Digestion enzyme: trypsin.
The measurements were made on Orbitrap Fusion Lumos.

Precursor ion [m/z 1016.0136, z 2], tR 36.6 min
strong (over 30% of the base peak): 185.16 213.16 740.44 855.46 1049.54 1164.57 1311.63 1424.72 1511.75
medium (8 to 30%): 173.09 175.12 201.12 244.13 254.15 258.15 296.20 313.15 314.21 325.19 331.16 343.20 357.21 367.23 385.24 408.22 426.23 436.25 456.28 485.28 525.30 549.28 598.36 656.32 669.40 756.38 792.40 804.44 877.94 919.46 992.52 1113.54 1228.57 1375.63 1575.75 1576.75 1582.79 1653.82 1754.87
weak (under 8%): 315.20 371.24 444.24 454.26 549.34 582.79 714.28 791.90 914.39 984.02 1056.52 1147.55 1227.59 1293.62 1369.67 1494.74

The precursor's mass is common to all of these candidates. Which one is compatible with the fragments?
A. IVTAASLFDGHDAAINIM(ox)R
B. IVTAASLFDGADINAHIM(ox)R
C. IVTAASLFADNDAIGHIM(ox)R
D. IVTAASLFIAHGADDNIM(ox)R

Choice A, IVTAASLFDGHDAAINIM(ox)R.

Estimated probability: 99%
Peak labels: y1 at 175.12 | y4 at 549.28 | y7 at 804.44 | y8 at 919.46 | y9 at 1056.52 | y10 at 1113.54 | y11 at 1228.57 | y12 at 1375.63 | y14 at 1575.75 | b2 at 213.16 | b3 at 314.21 | b4 at 385.24 | b5 at 456.28 | b12 at 1227.59 | b14 at 1369.67 | y2-CH4SO at 258.15 | y3-CH4SO at 371.24 | y4-CH4SO at 485.28 | y5-CH4SO at 598.36 | y6-CH4SO at 669.40 | y7-CH4SO at 740.44 | y8-CH4SO at 855.46 | y9-CH4SO at 992.52 | y10-CH4SO at 1049.54 | y11-CH4SO at 1164.57 | y12-CH4SO at 1311.63 | y13-CH4SO at 1424.72 | y14-CH4SO at 1511.75 | y15-CH4SO at 1582.79 | y16-CH4SO at 1653.82 | y17-CH4SO at 1754.87 | b3-H2O at 296.20 | b4-H2O at 367.23 | b6-H2O at 525.30 | a2 at 185.16 | p-CH4SO 2+ at 984.02 | int(TAA) at 244.13 | int(TAAS) at 331.16 | int(VTAA) at 343.20 | y14 iso1 at 1576.75